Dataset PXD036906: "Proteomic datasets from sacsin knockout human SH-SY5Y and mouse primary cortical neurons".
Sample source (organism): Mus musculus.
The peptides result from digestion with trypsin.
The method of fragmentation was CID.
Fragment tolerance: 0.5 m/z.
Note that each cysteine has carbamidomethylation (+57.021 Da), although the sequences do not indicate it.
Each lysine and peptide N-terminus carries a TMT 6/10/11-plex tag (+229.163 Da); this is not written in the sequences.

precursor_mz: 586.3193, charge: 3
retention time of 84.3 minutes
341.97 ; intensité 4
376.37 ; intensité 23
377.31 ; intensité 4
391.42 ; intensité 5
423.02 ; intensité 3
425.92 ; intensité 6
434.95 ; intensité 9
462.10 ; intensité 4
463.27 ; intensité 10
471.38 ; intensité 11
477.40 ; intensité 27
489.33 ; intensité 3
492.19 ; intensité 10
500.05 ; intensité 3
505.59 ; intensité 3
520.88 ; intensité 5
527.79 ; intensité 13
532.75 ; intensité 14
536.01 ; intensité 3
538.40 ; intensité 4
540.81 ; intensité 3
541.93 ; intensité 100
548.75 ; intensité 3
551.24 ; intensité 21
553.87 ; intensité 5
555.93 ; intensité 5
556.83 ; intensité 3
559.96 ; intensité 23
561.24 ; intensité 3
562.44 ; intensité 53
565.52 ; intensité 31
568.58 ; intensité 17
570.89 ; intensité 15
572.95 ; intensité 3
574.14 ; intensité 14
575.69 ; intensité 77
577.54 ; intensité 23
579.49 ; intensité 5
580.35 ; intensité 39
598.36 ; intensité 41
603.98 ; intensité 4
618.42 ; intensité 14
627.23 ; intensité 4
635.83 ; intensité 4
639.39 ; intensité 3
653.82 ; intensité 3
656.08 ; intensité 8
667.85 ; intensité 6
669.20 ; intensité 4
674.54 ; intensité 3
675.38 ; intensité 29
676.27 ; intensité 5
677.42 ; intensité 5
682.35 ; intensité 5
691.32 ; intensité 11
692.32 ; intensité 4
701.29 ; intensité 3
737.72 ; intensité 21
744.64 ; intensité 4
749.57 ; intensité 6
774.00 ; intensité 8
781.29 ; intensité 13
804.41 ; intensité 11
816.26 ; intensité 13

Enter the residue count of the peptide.
A total of 10 residues.

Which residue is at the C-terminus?
K (lysine).

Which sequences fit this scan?
WTSPDHELWK, 98%

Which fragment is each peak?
{"y1": 376.37, "y1 M+1": 377.31, "y5^2": 471.38, "b6^2": 477.40, "b7-H2O^2": 532.75, "b7^2": 541.93, "y2": 562.44, "y7^2": 577.54, "prec-H2O^3": 580.35, "b8^2": 598.36, "y3": 675.38, "y3 M+1": 676.27, "b9^2": 691.32, "b4": 701.29, "y4": 804.41, "b5": 816.26}

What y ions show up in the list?
y1, y2, y3, y4, y5 and y7.